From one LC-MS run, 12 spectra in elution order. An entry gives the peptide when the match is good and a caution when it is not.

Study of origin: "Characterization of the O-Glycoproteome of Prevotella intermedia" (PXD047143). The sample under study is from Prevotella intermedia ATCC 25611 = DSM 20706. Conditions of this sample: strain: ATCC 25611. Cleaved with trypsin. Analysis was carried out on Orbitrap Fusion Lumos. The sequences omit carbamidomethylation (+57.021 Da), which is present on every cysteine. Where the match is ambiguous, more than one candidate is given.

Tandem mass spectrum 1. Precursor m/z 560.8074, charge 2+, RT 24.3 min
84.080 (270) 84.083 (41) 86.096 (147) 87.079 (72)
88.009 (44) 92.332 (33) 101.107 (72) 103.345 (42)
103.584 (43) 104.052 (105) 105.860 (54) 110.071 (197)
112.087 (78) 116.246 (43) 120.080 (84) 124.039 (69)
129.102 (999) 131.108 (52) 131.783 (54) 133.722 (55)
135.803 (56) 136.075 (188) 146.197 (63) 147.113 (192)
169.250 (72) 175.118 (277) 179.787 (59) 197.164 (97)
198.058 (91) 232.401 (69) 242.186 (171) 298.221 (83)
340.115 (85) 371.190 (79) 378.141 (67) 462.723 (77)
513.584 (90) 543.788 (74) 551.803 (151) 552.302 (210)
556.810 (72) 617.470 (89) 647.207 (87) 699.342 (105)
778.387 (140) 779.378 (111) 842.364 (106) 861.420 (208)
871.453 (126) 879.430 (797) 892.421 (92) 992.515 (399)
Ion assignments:
175.118: y1
778.387: y6
879.430: y7
992.515: y8
242.186: b2
861.420: y7-H2O
101.107: a1
551.803: precursor-H2O²⁺
84.080: imm(K-NH3)
86.096: imm(L/I)
112.087: imm(R-NH3)
Rank 1: KLTW(+31.99)TNGLR
Chance of being right: 85%
Alternative assignments: anything else, 15%
Backbone bonds with an ion: 4 of 8 | Residues whose order the peaks leave open: W4-L8

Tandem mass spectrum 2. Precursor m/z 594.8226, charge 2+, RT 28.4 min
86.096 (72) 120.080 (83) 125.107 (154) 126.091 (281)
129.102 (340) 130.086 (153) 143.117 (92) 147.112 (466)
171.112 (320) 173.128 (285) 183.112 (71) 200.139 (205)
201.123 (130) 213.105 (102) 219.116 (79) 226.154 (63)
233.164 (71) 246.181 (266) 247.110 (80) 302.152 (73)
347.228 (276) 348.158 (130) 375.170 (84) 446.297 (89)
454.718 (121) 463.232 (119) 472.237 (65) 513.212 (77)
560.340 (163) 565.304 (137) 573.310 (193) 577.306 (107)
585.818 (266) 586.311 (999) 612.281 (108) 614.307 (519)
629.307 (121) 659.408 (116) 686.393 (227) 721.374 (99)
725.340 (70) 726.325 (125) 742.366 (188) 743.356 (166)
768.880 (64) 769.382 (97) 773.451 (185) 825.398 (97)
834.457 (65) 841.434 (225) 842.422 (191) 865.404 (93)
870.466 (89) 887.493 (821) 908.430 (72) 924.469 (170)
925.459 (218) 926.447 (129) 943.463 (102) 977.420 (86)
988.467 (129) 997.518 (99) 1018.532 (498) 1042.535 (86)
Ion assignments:
147.112: y1
246.181: y2
347.228: y3
446.297: y4
560.340: y5
659.408: y6
773.451: y7
887.493: y8
1018.532: y9
171.112: b1
302.152: b2
629.307: b5
743.356: b6
842.422: b7
943.463: b8
472.237: b8²⁺
1042.535: b9
129.102: y1-H2O
130.086: y1-NH3
870.466: y8-NH3
513.212: b4-NH3
612.281: b5-NH3
725.340: b6-H2O
726.325: b6-NH3
825.398: b7-NH3
925.459: b8-H2O
926.447: b8-NH3
463.232: b8-H2O²⁺
143.117: a1
585.818: precursor-H2O²⁺
586.311: precursor-NH3²⁺
173.128: internal VT-CO
183.112: internal VT-H2O
201.123: internal VT
Rank 1: (+42.01)-KMNNVNVTVK
Chance of being right: 90%
Backbone bonds with an ion: 9 of 9 | Residues whose order the peaks leave open: none

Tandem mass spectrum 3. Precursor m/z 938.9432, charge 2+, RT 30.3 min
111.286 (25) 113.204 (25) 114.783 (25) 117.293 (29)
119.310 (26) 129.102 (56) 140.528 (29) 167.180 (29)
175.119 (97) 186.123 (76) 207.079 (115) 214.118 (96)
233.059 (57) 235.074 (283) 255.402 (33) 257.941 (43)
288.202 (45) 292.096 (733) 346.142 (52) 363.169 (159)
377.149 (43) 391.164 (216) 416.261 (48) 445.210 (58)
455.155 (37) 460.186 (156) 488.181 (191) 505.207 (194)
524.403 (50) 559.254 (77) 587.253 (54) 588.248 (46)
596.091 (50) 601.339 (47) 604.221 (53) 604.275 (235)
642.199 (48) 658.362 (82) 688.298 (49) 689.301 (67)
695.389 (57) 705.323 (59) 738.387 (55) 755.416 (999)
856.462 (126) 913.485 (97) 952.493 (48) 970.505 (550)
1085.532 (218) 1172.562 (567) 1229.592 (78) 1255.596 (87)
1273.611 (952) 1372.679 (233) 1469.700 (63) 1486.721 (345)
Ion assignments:
175.119: y1
288.202: y2
416.261: y3
601.339: y6
658.362: y7
755.416: y8
856.462: y9
913.485: y10
970.505: y11
1085.532: y12
1172.562: y13
1273.611: y14
1372.679: y15
1486.721: y16
235.074: b2
292.096: b3
391.164: b4
505.207: b5
604.275: b6
705.323: b7
738.387: y8-NH3
952.493: y11-H2O
1255.596: y14-H2O
1469.700: y16-NH3
488.181: b5-NH3
587.253: b6-NH3
688.298: b7-NH3
207.079: a2
363.169: a4
186.123: internal VN-CO
214.118: internal VN
Rank 1: M(+31.99)AGVNVTSDGGTPGGGAQIR
Chance of being right: 90%
Backbone bonds with an ion: 16 of 19 | Residues whose order the peaks leave open: M1-A2, G15-A17

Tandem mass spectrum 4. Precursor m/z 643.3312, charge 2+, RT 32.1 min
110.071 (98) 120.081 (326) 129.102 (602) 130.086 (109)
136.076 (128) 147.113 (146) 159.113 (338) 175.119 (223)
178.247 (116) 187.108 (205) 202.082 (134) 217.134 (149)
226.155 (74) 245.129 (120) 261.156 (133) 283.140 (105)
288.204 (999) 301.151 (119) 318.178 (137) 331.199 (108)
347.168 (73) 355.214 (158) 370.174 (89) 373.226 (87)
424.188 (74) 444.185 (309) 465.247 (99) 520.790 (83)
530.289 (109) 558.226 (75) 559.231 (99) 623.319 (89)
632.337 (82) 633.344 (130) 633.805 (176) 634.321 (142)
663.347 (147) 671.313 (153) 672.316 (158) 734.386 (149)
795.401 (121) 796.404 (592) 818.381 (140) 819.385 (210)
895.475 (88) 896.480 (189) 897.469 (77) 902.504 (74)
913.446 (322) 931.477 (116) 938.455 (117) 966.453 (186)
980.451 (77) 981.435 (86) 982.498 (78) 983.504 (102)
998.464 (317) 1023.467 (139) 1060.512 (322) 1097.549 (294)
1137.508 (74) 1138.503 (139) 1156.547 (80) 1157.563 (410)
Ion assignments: none made
Rank 1: unassigned

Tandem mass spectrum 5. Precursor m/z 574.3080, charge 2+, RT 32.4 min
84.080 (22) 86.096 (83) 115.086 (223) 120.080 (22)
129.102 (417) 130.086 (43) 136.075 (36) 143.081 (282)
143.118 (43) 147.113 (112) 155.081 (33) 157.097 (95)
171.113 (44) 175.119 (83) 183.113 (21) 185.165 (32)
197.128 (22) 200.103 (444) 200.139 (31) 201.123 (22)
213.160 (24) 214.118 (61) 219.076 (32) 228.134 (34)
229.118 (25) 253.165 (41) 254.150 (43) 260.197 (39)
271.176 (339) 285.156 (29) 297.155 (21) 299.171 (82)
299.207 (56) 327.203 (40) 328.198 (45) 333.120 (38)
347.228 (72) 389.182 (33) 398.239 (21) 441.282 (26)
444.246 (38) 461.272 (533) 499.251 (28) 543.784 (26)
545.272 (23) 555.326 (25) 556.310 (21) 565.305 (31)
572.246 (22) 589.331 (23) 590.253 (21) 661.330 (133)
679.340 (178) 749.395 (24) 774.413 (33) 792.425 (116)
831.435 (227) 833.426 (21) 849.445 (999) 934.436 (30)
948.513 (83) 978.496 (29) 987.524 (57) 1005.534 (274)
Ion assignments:
147.113: y1
260.197: y2
347.228: y3
461.272: y4
679.340: y5
792.425: y6
849.445: y7
948.513: y8
1005.534: y9
143.081: b2
200.103: b3
299.171: b4
129.102: y1-H2O
130.086: y1-NH3
444.246: y4-NH3
661.330: y5-H2O
774.413: y6-H2O
831.435: y7-H2O
987.524: y9-H2O
115.086: a2
271.176: a4
565.305: precursor-H2O²⁺
143.118: internal GL-CO
157.097: internal GV
171.113: internal GL
183.113: internal SI-H2O
201.123: internal SI
214.118: internal GVG
228.134: internal AGV
285.156: internal AGVG
327.203: internal GVGL
333.120: internal W(+31.99)N
389.182: internal GLW(+31.99)
84.080: imm(K-NH3)
86.096: imm(L/I)
Rank 1: AAGVGLW(+31.99)NSIK
Chance of being right: 45%
Alternative assignments: AAGVGIW(+31.99)NSIK, 45%

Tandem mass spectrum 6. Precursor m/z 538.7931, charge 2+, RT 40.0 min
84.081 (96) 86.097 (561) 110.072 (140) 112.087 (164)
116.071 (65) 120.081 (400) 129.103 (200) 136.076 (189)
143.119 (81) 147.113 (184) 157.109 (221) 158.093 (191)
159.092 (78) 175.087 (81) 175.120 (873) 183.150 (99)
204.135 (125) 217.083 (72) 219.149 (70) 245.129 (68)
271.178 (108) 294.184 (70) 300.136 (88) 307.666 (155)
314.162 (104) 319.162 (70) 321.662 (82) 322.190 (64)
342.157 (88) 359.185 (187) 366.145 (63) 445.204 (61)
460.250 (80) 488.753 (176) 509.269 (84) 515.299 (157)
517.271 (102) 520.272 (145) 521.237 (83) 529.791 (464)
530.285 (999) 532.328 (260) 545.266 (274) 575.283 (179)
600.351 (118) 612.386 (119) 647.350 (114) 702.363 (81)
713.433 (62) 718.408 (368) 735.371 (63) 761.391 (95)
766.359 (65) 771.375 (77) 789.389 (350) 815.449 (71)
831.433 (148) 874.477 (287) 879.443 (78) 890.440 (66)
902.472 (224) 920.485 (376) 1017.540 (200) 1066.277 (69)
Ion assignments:
175.120: y1
532.328: y4
718.408: y5
920.485: y6
359.185: b2
545.266: b3
321.662: b4²⁺
789.389: b5
902.472: b6
157.109: y1-H2O
158.093: y1-NH3
271.178: y2-NH3
515.299: y4-NH3
342.157: b2-NH3
771.375: b5-H2O
517.271: a3
761.391: a5
874.477: a6
529.791: precursor-H2O²⁺
530.285: precursor-NH3²⁺
245.129: internal PF
86.097: imm(L/I)
112.087: imm(R-NH3)
120.081: imm(F)
159.092: imm(W)
Rank 1: RW(+15.99)WPFLR
Chance of being right: 75%
Alternative assignments: anything else, 25%

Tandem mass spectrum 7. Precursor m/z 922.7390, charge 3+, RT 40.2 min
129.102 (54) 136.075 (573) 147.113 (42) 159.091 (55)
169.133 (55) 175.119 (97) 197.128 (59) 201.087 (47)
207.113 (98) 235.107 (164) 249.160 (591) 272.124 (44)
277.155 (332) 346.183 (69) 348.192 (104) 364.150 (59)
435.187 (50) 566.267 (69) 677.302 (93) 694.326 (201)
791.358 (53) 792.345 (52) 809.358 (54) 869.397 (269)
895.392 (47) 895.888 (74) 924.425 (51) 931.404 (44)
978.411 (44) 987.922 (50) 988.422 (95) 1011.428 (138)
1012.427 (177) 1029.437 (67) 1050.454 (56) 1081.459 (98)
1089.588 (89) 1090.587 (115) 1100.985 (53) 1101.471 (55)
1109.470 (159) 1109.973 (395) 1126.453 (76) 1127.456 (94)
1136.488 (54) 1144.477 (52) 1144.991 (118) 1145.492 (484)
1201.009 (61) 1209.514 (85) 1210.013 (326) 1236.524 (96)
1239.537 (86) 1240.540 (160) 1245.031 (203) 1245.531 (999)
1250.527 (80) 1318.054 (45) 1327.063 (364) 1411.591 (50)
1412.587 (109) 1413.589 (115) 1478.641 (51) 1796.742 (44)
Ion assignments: none made
Rank 1: not identified

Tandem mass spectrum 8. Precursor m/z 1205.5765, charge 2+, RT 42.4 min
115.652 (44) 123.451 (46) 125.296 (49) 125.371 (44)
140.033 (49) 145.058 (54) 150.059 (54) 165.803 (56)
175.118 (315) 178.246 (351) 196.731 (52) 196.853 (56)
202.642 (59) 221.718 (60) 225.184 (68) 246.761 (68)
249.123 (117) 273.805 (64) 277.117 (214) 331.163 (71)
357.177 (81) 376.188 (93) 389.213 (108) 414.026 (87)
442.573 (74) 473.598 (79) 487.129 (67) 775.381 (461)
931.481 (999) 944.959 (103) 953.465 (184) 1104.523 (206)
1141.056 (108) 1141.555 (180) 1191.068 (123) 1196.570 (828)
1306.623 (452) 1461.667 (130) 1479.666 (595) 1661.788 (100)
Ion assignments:
175.118: y1
389.213: y3
931.481: y8
1306.623: y11
775.381: y13²⁺
953.465: y16²⁺
1141.056: y19²⁺
277.117: b2
376.188: b3
1104.523: b9
1479.666: b12
944.959: y16-NH3²⁺
1461.667: b12-H2O
249.123: a2
1196.570: precursor-H2O²⁺
357.177: internal VEQ
1141.555: y19²⁺ iso1
Rank 1: EFVEQVESRPYDVLNSEE(+14.02)AR
Chance of being right: 35%
Alternative assignments: anything else, 65%

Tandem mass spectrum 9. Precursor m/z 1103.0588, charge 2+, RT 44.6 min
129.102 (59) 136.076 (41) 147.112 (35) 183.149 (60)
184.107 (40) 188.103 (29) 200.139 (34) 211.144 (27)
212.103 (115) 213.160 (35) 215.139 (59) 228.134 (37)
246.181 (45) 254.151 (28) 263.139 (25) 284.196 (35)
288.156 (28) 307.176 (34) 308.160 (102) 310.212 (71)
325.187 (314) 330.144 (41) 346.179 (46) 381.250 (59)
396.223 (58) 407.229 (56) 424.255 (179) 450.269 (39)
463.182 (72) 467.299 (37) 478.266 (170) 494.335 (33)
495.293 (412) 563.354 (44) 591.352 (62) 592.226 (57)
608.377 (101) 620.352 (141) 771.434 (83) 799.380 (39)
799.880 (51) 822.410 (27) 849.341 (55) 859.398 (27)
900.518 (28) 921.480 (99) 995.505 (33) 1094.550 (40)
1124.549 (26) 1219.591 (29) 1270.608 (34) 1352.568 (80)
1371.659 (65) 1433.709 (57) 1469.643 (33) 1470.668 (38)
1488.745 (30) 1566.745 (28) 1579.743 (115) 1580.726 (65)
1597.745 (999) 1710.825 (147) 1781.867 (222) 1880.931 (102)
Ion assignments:
147.112: y1
246.181: y2
620.352: y4
822.410: y6
921.480: y7
1270.608: y10
1371.659: y11
1597.745: y13
799.380: y13²⁺
1710.825: y14
1781.867: y15
1880.931: y16
212.103: b2
325.187: b3
424.255: b4
495.293: b5
608.377: b6
129.102: y1-H2O
1579.743: y13-H2O
1580.726: y13-NH3
307.176: b3-H2O
308.160: b3-NH3
407.229: b4-NH3
478.266: b5-NH3
591.352: b6-NH3
184.107: a2
467.299: a5
1094.550: precursor-NH3²⁺
183.149: internal PI-CO
211.144: internal PI
213.160: internal IV
284.196: internal IVA
310.212: internal PIV
381.250: internal PIVA
494.335: internal PIVAL
799.880: y13²⁺ iso1
Rank 1: NPIVALPETFSDVSDRW(+31.99)VK
Chance of being right: 85%
Alternative assignments: anything else, 15%
Backbone bonds with an ion: 12 of 18 | Residues whose order the peaks leave open: N1-P2, P7-E8, F10-D12, S14-D15, R16-W17

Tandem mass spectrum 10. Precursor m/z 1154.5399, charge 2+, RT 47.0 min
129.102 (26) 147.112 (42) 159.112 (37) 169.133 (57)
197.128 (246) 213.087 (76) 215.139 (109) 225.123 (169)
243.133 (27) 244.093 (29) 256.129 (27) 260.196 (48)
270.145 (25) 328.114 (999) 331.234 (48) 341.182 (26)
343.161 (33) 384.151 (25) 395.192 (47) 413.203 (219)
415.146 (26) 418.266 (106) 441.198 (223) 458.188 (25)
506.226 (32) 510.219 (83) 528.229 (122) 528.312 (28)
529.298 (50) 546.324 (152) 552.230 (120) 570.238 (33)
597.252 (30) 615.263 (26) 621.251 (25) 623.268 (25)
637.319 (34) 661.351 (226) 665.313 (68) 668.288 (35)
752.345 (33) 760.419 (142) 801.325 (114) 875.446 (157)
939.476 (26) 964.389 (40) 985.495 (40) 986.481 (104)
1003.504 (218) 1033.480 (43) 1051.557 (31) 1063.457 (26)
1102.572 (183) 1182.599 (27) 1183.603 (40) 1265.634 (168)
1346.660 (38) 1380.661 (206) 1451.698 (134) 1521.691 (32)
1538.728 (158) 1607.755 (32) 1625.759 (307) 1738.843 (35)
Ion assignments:
147.112: y1
260.196: y2
331.234: y3
418.266: y4
546.324: y5
661.351: y6
760.419: y7
875.446: y8
1003.504: y9
1102.572: y10
1265.634: y11
1380.661: y12
1451.698: y13
129.102: y1-H2O
528.312: y5-H2O
529.298: y5-NH3
985.495: y9-H2O
986.481: y9-NH3
343.161: internal VQD
458.188: internal QDVD
506.226: internal DYVQ
Rank 1: SLPTDIN(+0.98)DADYVQDVDQSALK
Chance of being right: 85%
Alternative assignments: anything else, 15%
Backbone bonds with an ion: 13 of 20 | Organism: Prevotella intermedia | Residues whose order the peaks leave open: S1-D8

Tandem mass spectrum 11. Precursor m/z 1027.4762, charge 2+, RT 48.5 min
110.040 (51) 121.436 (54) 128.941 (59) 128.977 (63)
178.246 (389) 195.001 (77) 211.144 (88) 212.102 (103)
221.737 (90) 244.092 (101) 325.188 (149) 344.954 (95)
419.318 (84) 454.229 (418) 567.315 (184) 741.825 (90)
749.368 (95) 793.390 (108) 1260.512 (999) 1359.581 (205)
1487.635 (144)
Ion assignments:
1260.512: y10
1359.581: y11
1487.635: y12
211.144: b2
325.188: b3
454.229: b4
567.315: b5
244.092: internal NE
Rank 1: (+26.02)-IANELQVPCYCYEAAAR
Chance of being right: 40%
Alternative assignments: anything else, 60%

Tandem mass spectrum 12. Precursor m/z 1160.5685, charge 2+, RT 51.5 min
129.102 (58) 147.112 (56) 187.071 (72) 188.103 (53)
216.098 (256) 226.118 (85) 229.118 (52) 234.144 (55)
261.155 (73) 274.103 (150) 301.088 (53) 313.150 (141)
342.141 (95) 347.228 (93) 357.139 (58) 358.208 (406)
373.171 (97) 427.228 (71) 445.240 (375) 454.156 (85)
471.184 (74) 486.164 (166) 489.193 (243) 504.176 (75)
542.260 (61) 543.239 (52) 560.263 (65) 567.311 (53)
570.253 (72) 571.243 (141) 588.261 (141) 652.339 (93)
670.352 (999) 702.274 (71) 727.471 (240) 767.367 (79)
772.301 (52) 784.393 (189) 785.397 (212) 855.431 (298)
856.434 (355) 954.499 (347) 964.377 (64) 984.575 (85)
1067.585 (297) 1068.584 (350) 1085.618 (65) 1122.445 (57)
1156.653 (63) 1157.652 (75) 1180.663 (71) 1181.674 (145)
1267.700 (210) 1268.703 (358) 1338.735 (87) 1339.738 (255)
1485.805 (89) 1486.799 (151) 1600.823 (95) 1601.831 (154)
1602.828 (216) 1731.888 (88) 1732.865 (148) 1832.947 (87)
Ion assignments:
147.112: y1
261.155: y2
358.208: y3
445.240: y4
670.352: y6
784.393: y7
855.431: y8
954.499: y9
1067.585: y10
1180.663: y11
1267.700: y12
1338.735: y13
1485.805: y14
1600.823: y15
216.098: b2
489.193: b5
588.261: b6
129.102: y1-H2O
427.228: y4-H2O
652.339: y6-H2O
767.367: y7-NH3
342.141: b4-H2O
471.184: b5-H2O
570.253: b6-H2O
702.274: b7-NH3
964.377: b9-NH3
1122.445: b11-NH3
188.103: a2
560.263: a6
187.071: internal GE
226.118: internal PQ
229.118: internal EV
274.103: internal SGE
313.150: internal PQS
373.171: internal SGEV
785.397: y7 iso1
856.434: y8 iso1
1068.584: y10 iso1
1181.674: y11 iso1
1268.703: y12 iso1
1339.738: y13 iso1
1486.799: y14 iso1
1601.831: y15 iso1
1602.828: y15 iso2
Rank 1: NTSGEVMDFASIIVANPQSPNK via the M+1 peak
Chance of being right: 99%
Backbone bonds with an ion: 17 of 21 | Residues whose order the peaks leave open: N1-T2, S3-E5, P17-Q18